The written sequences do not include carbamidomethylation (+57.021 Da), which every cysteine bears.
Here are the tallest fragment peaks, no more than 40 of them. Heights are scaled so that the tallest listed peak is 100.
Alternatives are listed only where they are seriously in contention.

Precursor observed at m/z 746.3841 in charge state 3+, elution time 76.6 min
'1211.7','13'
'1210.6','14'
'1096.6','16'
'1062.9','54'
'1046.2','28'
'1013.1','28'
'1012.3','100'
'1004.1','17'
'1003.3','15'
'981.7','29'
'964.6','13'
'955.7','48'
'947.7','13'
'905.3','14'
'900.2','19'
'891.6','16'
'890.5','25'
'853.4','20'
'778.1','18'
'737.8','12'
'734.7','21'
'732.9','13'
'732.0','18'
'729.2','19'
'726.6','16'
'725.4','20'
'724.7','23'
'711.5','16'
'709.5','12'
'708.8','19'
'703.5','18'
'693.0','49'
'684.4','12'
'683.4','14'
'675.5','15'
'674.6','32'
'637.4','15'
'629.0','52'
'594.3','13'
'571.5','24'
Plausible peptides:
  ITLTSRAFHNDQLGPFYEK (prob. 99%)
PTMs: none
Precursor error: +1.3 ppm
Share of listed intensity explained: 65%
Protein's organism: Bacillus subtilis
Order not shown by the fragments: S5-F8, L13-G14, P15-F16, Y17-E18
Fragment ions: 1012.3 [y17++], 1062.9 [y18++], 629.0 [b11++], 693.0 [b12++], 955.7 [y16++], 674.6 [y11++], 981.7 [b17++ or y8], 1046.2 [b18++], 890.5 [b8], 571.5 [b10++], 853.4 [y7], 725.4 [b7-H2O], 900.2 [b16++], 778.1 [b14++], 1096.6 [y9], 891.6 [b8 M+1], 905.3 [y15++], 1210.6 [y10], 683.4 [y5], 964.6 [y8-NH3]

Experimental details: In terms of species, the sample is from Bacillus subtilis subsp. subtilis str. 168. Digestion: trypsin. Fragmentation by CID. Fragment tolerance: 0.5 m/z.